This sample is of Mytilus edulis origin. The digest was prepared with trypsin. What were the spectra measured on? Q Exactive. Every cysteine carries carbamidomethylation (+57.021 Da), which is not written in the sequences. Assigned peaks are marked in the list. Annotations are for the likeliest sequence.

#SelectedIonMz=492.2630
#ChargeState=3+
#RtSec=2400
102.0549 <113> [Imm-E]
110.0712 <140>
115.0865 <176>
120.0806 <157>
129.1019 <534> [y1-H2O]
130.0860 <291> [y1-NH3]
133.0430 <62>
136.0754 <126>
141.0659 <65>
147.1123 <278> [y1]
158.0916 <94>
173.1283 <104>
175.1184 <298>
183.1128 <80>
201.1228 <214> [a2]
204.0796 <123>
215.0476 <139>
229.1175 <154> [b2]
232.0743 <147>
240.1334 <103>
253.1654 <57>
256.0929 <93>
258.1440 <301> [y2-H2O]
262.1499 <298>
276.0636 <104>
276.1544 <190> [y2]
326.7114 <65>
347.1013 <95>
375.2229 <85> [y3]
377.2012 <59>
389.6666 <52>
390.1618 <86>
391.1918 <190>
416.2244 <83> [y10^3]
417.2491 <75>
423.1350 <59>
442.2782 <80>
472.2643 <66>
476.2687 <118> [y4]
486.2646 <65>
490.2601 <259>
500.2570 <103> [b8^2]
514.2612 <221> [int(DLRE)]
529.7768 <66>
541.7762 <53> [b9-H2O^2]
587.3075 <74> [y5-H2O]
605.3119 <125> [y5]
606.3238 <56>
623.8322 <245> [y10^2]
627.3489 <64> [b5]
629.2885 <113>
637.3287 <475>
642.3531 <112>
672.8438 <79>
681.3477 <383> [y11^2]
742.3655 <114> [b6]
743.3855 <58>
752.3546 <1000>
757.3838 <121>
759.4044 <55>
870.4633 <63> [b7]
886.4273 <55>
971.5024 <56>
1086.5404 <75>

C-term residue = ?
K, that is, lysine.

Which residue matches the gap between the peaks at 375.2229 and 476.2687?
The match is threonine (T): gap 101.0458, residue mass 101.0477.

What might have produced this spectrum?
LDLREDKETVEK, firm